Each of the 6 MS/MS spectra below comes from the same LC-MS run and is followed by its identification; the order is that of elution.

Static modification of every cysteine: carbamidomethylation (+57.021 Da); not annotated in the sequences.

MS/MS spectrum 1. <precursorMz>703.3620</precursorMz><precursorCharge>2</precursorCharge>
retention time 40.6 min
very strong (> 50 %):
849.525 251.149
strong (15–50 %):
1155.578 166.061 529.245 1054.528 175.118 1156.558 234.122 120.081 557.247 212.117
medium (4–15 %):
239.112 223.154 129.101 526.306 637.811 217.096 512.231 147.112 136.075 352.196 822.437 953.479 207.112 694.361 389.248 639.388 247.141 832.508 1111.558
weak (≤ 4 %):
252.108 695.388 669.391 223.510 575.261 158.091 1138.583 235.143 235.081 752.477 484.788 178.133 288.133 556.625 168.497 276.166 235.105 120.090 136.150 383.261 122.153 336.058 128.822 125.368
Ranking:
1. IHTTMSGYQVLR	0.90
Elemental formula: C61H100N18O18S; Precursor mass error: -6.3 ppm; Protein match: Nucleolar protein 6 (Nol6, Q8R5K4); Position in protein: 371-382; Protein's organism: Mus musculus; Order not fixed by the main ion series: I1-H2, S6-L11
Matched peaks: imm. Y (136.075), y1-NH3 (158.091), y1 (175.118), a2 (223.154), b2 (251.149), b3 (352.196), y11-H2O 2+ (637.811), precursor-H2O 2+ (694.361), y7 (822.437), y8 (953.479), y9 (1054.528), y10 (1155.578)

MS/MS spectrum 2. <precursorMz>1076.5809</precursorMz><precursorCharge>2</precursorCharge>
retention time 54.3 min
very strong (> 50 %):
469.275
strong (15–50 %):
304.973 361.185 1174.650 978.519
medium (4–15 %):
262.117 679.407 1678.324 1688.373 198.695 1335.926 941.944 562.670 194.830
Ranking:
1. NFVAPHLAQPVGNQPLPPGAK	0.90
Elemental formula: C99H154N28O26; Precursor mass error: -5.4 ppm; Protein match: FAST kinase domain-containing protein 4 (Tbrg4, Q91YM4); Position in protein: 538-558; Protein's organism: Mus musculus; Order not fixed by the main ion series: N1-F2, A4-Q9, P10-V11, G12-Q14, P15-L16, P17-K21
Matched peaks: b2 (262.117), b3 (361.185), y5 (469.275), y7 (679.407), b9 (978.519), b11 (1174.650)

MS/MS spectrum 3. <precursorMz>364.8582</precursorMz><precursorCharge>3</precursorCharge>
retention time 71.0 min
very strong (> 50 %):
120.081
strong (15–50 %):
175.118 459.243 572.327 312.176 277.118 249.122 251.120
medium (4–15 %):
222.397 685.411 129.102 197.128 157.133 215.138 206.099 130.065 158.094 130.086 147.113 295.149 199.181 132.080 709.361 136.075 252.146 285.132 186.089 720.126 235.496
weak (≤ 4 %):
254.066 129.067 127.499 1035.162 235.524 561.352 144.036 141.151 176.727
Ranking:
1. MFEILFHR	0.99
Elemental formula: C52H77N13O11S; Precursor mass error: -5.3 ppm; Protein match: Zinc finger and BTB domain containing 16 (Zbtb16, Q3UQ17); Position in protein: 58-65; Protein's organism: Mus musculus; Order not fixed by the main ion series: M1-E3
Matched peaks: imm. F (120.081), y1-NH3 (158.094), y1 (175.118), internal FE-CO (249.122), a2 (251.120), internal FE (277.118), internal FH (285.132), y2-NH3 (295.149), y2 (312.176), y3 (459.243), y4 (572.327), y5 (685.411)

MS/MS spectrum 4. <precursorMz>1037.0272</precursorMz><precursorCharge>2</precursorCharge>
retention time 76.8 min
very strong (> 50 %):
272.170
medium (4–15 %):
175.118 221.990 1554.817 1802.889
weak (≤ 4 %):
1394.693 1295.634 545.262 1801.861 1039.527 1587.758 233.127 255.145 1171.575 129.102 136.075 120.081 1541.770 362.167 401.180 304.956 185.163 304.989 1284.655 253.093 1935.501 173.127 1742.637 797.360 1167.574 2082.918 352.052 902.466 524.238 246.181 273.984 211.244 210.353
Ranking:
1. IGPYTFVQQHLMIGTDPR	0.99
Elemental formula: C94H145N25O26S; Precursor mass error: -5.5 ppm; Protein match: NAD-dependent protein deacetylase sirtuin-1 (Sirt1, Q923E4); Position in protein: 174-191; Protein's organism: Mus musculus; Order not fixed by the main ion series: I1-T5, M12-I13, G14-D16
Matched peaks: imm. F (120.081), imm. Y (136.075), y1 (175.118), y2-NH3 (255.145), y2 (272.170), internal PYT (362.167), y5 (545.262), y8 (902.466), y9 (1039.527), y10 (1167.574), b10 (1171.575), b11 (1284.655), y11 (1295.634), y12 (1394.693), y13 (1541.770), b16 (1801.861)

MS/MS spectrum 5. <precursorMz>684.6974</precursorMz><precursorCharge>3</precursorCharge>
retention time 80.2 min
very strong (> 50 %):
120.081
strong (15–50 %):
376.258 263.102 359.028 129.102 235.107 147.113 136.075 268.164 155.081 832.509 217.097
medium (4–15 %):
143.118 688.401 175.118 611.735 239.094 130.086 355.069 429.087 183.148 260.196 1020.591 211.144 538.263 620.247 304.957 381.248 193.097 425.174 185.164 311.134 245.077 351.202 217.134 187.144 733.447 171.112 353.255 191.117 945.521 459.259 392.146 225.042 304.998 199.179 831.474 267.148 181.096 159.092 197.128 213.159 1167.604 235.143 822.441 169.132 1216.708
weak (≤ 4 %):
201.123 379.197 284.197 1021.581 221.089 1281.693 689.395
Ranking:
1. FDEPGLILM(ox)GFKPTVMLK	0.90
Elemental formula: C96H154N20O25S2; Precursor mass error: -6.4 ppm; Protein match: X-ray repair cross-complementing protein 6 (Xrcc6, P23475); Position in protein: 338-355; Protein's organism: Mus musculus; Order not fixed by the main ion series: F1-D2, P4-L8, G10-K12, P13-M16
Matched peaks: imm. F (120.081), y1-H2O (129.102), y1-NH3 (130.086), y1 (147.113), a2 (235.107), y2 (260.196), b2 (263.102), internal PGL (268.164), internal GLI (284.197), internal PGLI (381.248), b3 (392.146), y6 (688.401), b15-H2O 2+ (822.441), y9 (1020.591), y10 (1167.604), y11-CH4SO (1216.708)

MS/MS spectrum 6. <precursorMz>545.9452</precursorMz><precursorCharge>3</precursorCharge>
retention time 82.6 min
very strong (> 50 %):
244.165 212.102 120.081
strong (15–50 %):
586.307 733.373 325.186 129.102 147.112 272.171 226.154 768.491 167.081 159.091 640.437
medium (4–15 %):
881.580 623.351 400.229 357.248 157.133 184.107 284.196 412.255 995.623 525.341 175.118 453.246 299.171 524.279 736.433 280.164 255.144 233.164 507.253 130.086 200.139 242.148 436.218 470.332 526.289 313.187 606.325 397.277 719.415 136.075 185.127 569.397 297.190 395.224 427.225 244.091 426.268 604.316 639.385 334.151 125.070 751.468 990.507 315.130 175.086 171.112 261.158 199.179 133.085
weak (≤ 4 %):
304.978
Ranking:
1. ALQDAFSGLFWQPR	0.99
Elemental formula: C77H110N20O20; Precursor mass error: -4.1 ppm; Protein match: CDK-activating kinase assembly factor MAT1 (Mnat1, P51949); Position in protein: 296-309; Protein's organism: Mus musculus; Order not fixed by the main ion series: A1-L2, D4-F6, S7-L9
Matched peaks: imm. F (120.081), a2 (157.133), imm. W (159.091), y1 (175.118), b2 (185.127), y2-NH3 (255.144), y2 (272.171), b3 (313.187), internal QDA (315.130), y3 (400.229), y4 (586.307), y5 (733.373), y8 (990.507)

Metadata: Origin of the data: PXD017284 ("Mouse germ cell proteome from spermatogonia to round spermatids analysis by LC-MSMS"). Species of origin: Mus musculus. The sample: material: male germ cells; fraction: fraction 5. The proteins had been digested by trypsin. These are HCD spectra acquired on Q Exactive HF.